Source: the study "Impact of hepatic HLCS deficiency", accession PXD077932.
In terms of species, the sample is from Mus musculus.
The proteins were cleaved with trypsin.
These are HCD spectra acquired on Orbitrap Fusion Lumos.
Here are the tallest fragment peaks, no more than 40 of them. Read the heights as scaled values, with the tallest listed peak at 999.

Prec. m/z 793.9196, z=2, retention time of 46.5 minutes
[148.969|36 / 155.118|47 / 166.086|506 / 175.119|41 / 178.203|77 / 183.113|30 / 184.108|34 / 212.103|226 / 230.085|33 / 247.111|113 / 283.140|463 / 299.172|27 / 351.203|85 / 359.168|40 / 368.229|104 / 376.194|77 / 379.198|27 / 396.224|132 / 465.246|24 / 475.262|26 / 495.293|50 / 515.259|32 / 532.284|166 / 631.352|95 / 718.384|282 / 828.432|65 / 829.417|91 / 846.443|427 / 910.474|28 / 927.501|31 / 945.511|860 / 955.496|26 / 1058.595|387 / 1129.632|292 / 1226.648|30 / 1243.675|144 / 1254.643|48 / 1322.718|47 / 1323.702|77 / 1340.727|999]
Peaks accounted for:
y1	175.119
y4	376.194
y5	475.262
y6	532.284
y7	631.352
y8	718.384
y9	846.443
y10	945.511
y11	1058.595
y12	1129.632
y13	1243.675
y14	1340.727
b2	247.111
y4-NH3	359.168
y6-NH3	515.259
y9-H2O	828.432
y9-NH3	829.417
y10-H2O	927.501
y13-NH3	1226.648
y14-H2O	1322.718
y14-NH3	1323.702
b2-CH4SO	183.113
b5-CH4SO	465.246
internal PN-CO	184.108
internal PN	212.103
internal PNA	283.140
internal NAI	299.172
internal PNAI	396.224
internal PNAIV	495.293
Candidates, best first:
#1 VM(ox)PNAIVQSVGVSGGR (confidence 99%)
PTMs: oxidation on M2
Elemental formula: C66H115N21O22S
Monoisotopic mass: 1585.8246 Da
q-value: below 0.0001
Observed mass: 1585.825 Da
Order not fixed by the main ion series: V1-M2, S13-G15